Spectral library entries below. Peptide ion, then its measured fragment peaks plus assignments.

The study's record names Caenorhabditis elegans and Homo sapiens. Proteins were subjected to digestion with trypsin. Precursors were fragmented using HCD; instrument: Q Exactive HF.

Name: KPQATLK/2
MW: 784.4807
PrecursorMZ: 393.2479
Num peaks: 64
56.050 21
60.057 23
70.066 140 Imm-P
72.082 61
74.061 30 Imm-T
84.045 34 Imm-Q-NH3
84.081 999 Imm-K-NH3
86.072 21
86.097 240 Imm-L/I
87.080 50
88.040 22
101.071 21 Imm-Q
101.108 67 a1
102.056 21
110.072 57
112.087 77
115.087 25
120.081 18
127.087 17
128.071 27
129.103 447 y1-H2O
130.087 236 y1-NH3
136.076 26
145.097 16
147.113 371 y1
155.118 27
157.133 29
158.092 28
159.076 26
173.092 16
175.119 164
183.124 24
191.117 28
200.103 22
201.100 19
219.115 120
226.119 85
226.155 34 b2
246.180 18
247.111 34
260.197 35 y2
297.156 83 internal PQA
320.685 22 y6-NH3^2
329.210 106
329.699 19
335.216 140
336.200 18 b3-H2O
344.179 28
358.183 17
361.243 37 y3
380.194 38
384.734 59 precursor-NH3^2
398.203 62 internal PQAT
425.251 17 b4
432.282 54 y4
483.285 18
493.276 32
511.288 33 internal PQATL
526.299 38 b5
543.304 25
560.340 37 y5
611.382 19
639.389 46 b6
657.395 231 y6
P(correct): 99%